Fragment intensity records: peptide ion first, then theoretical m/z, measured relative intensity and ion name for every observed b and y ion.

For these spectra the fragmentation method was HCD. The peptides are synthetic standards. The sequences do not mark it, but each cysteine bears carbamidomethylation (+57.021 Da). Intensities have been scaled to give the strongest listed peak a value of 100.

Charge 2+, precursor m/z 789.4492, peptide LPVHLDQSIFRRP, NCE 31
116.07, 15 y1
211.14, 14 b2
272.17, 15 y2
447.27, 25 b4
452.26, 25 y7++
634.85, 26 y10++
675.38, 100 b6
731.92, 65 b12++
732.91, 42 y12++
903.52, 54 y7

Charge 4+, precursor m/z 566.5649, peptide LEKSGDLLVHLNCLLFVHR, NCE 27
175.12, 15 y1
243.13, 12 b2
279.66, 21 y4++
411.25, 28 y3
478.28, 17 b9++
493.93, 13 b13+++
558.31, 100 y4
654.85, 16 y10++
660.37, 32 b12++
671.40, 44 y5
674.38, 36 y17+++
704.39, 17 y11++
740.38, 73 b13++
743.39, 12 b7
796.93, 44 b14++
853.47, 23 b15++

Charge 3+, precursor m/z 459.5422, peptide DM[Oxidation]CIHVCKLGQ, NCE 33
147.08, 92 y1
204.10, 34 y2
263.07, 20 b2
317.18, 5 y3
337.13, 4 b5++
352.69, 17 y6++
421.22, 100 y7++
423.10, 6 b3
445.28, 20 y4
477.76, 69 y8++
557.78, 81 y9++
605.31, 63 y5
631.30, 10 y10++
673.24, 3 b5
704.38, 40 y6
841.43, 17 y7

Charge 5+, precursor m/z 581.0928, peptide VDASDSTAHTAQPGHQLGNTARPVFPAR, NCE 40
172.11, 6 y3++
175.12, 100 y1
215.10, 34 b2
246.16, 6 y2
286.14, 7 b3
343.21, 14 y3
490.28, 8 y4
521.95, 12 y14+++
573.31, 16 y16+++
593.33, 35 y11++
649.87, 51 y12++
686.40, 34 y6
713.90, 56 y13++
782.43, 22 y14++
810.94, 13 y15++
859.47, 59 y16++
923.50, 12 y17++
959.01, 15 y18++
1009.54, 10 y19++